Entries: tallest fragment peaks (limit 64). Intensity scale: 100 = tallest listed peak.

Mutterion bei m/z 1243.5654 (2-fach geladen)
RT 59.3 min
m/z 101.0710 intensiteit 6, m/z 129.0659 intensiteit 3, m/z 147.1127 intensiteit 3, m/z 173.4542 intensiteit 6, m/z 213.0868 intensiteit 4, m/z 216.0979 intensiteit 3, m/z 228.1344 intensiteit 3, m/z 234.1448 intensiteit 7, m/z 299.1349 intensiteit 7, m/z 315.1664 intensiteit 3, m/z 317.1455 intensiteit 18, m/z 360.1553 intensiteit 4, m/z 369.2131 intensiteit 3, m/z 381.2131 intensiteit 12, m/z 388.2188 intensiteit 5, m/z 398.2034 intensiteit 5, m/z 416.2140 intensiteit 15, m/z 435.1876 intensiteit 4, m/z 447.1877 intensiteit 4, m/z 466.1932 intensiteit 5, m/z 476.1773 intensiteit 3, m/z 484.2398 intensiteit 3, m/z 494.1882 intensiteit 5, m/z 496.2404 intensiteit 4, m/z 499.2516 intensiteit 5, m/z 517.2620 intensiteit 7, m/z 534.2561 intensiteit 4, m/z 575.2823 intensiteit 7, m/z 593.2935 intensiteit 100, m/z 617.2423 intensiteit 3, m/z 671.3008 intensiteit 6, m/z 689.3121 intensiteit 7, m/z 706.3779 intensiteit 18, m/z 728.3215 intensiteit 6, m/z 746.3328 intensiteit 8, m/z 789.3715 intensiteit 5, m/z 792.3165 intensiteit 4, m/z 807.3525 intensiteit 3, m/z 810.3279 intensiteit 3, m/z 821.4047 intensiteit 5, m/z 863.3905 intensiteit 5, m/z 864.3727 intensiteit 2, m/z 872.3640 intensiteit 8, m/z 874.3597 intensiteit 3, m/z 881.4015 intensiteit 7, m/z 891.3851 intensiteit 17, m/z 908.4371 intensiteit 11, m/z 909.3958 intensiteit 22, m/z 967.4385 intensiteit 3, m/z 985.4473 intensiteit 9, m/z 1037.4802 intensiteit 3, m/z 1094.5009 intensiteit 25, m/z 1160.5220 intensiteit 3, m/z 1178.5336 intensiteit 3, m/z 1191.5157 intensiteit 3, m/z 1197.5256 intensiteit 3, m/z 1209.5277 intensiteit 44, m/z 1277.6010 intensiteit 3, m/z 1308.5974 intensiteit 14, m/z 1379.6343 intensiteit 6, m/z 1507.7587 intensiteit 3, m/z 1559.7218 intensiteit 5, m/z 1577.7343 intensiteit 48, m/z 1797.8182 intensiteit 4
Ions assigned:
147.1127 → y1 +K
234.1448 → y2 +S
381.2131 → y3 +F
496.2404 → y4 +D
593.2935 → y5 +P
706.3779 → y6 +I
821.4047 → y7 +D
908.4371 → y8 +S
1037.4802 → y9 +E
1094.5009 → y10 +G
1209.5277 → y11 +N[Deamidated]
1308.5974 → y12 +V
1379.6343 → y13 +A
1577.7343 → y15 +PT
789.3715 → y15++
1797.8182 → y17 +GY
317.1455 → b3 +TSQ
416.2140 → b4 +V
517.2620 → b5 +T
689.3121 → b7 +GD
746.3328 → b8 +G
909.3958 → b9 +Y
1178.5336 → b12 +PTA
1277.6010 → b13 +V
575.2823 → y5-H2O
1191.5157 → y11-H2O
1559.7218 → y15-H2O
299.1349 → b3-H2O
398.2034 → b4-H2O
499.2516 → b5-H2O
671.3008 → b7-H2O
728.3215 → b8-H2O
891.3851 → b9-H2O
1160.5220 → b12-H2O
388.2188 → a4
881.4015 → a9
213.0868 → int PD
216.0979 → int SQ
228.1344 → int QV
315.1664 → int SQV
360.1553 → int PDF
369.2131 → int PTAV
447.1877 → int PDFS
484.2398 → int PTAVN[Deamidated]
101.0710 → imm Q
Best hit: TSQVTGDGYPTAVN[Deamidated]GESDIPDFSK - confident, 99%
Modified residues: deamidation on N14
Formula: C106H160N26O43
Error: +1.2 ppm
Intensity explained: 87%
Cleavages seen: 19 of 23
Source protein: Outer membrane porin (SMUL_0627, A0AA86ALN7)
Residues: 171-194
Taxon: Sulfurospirillum multivorans
Measured neutral mass: 2485.116 Da
Residues the ladder does not order: T1-Q3, G6-D7, P10-T11

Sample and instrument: The study's record names Sulfurospirillum multivorans and Sulfurospirillum cavolei NBRC 109482. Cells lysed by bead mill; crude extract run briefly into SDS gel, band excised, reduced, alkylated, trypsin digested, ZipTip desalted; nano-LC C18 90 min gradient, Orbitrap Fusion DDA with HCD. Sample details: material: cells; extract: crude extract, short SDS gel cleanup. The sample was digested using trypsin. Instrument: Orbitrap Fusion, HCD.